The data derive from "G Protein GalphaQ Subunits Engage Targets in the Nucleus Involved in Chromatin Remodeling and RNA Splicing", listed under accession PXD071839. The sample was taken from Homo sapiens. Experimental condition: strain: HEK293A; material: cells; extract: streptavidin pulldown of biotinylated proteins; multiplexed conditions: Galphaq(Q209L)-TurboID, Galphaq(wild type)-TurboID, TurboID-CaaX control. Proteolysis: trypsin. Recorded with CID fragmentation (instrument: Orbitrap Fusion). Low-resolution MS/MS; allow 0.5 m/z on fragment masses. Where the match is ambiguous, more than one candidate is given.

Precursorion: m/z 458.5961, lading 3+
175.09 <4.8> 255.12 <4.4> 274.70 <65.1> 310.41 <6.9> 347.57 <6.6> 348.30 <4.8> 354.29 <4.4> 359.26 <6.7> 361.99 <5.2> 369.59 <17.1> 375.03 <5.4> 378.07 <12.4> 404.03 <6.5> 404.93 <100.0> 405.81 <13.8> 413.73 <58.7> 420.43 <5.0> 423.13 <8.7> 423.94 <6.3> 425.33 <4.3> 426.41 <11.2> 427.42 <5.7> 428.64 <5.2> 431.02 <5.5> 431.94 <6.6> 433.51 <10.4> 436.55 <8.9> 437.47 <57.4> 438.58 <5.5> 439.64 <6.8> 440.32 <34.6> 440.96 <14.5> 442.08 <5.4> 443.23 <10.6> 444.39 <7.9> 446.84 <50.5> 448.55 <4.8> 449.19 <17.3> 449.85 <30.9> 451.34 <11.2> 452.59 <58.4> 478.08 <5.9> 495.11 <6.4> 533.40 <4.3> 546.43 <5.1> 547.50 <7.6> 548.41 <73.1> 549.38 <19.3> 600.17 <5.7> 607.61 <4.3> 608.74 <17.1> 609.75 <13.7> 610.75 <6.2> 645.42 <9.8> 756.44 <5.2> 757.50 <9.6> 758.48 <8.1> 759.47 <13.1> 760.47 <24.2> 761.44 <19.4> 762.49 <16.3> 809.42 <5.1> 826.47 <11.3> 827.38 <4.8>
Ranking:
#1 (tmtpro)-GMDFAPK(tmtpro) 95%
Mods: a TMTpro tag on the N-terminus and a TMTpro tag on K7
Intensity explained: 41%
Backbone bonds with an ion: 3 of 6
Observed mass: 1372.766 Da
Peaks accounted for:
274.70  y2 2+
378.07  b4 2+
404.93  b5-H2O 2+
413.73  b5 2+
451.34  y1
452.59  p-H2O 3+
548.41  y2
549.38  y2 iso1
826.47  b5
827.38  b5 iso1